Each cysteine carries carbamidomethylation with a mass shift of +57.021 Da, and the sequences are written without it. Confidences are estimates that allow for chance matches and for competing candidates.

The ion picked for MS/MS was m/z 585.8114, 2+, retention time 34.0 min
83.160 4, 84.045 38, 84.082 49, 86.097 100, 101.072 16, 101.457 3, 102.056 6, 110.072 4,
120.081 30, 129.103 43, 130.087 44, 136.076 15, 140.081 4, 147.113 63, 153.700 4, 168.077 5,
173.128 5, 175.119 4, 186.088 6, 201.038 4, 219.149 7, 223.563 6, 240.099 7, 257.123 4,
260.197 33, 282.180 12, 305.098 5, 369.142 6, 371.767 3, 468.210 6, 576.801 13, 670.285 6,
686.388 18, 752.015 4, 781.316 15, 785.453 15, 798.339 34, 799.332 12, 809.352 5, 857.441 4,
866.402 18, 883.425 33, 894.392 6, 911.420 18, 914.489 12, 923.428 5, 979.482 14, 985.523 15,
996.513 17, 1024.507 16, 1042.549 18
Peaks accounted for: -
Peptide candidates: not identified

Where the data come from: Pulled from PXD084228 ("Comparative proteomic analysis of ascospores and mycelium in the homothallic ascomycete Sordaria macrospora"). Species sampled: Sordaria macrospora. Sample conditions: genotype: wild type; medium: SWG medium. Cleavage enzyme: trypsin. Mass spectrometer Q Exactive HF, fragmentation HCD.